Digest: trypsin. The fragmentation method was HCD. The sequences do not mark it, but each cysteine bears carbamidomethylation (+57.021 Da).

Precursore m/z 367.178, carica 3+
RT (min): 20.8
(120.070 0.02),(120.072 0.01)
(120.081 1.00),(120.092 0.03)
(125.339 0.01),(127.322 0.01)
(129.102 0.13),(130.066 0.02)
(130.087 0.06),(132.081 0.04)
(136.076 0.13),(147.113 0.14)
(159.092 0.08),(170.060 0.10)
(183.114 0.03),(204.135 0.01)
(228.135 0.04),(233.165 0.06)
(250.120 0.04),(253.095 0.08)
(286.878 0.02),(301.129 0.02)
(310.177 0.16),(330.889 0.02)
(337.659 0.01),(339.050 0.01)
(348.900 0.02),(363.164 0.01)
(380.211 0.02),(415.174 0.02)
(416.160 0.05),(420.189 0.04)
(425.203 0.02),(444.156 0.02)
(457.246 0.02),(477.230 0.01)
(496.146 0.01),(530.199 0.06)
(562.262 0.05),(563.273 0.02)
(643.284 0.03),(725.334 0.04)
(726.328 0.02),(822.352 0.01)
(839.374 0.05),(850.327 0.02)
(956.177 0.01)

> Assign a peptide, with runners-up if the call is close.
{"FLNYHDYK": "99%"}

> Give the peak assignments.
120.08 is Imm-F | 129.10 is y1-H2O | 130.09 is y1-NH3 | 136.08 is Imm-Y | 147.11 is y1 | 228.14 is internal-LN | 233.17 is a2 | 253.10 is internal-HD | 301.13 is internal-YH | 310.18 is y2 | 363.16 is y5²⁺ | 415.17 is internal-NYH | 416.16 is internal-YHD | 420.19 is y6²⁺ | 425.20 is y3 | 530.20 is internal-NYHD | 562.26 is y4 | 725.33 is y5 | 839.37 is y6